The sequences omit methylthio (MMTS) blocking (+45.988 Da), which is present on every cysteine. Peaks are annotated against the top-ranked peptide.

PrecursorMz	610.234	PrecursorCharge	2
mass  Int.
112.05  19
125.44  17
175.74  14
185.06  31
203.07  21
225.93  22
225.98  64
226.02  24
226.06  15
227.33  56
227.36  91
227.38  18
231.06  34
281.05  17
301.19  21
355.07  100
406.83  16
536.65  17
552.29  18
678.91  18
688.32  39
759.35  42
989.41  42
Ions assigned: 301.19 = y3, 688.32 = y6, 759.35 = y7, 989.41 = y9, 231.06 = b2, 203.07 = a2
Top hit: DDDDAEEEGPK 90%
Modifications: none
Monoisotopic mass: 1218.4524 Da
Backbone bonds with an ion: 4 of 10
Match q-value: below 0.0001
Species: Homo sapiens
Neutral mass: 1218.453 Da
Order not fixed by the main ion series: G9-K11

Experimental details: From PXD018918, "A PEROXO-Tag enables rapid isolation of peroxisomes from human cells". Taxonomy: Homo sapiens. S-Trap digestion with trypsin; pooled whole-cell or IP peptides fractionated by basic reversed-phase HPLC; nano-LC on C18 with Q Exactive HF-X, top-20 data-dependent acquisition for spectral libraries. Sample details: strain: HEK293T; material: whole-cell lysate; extract: none (whole-cell digest); pool: Control-PEROXO and HA-PEROXO cells combined, high pH fractionated. Protein cleavage by trypsin. Acquired on Q Exactive HF-X.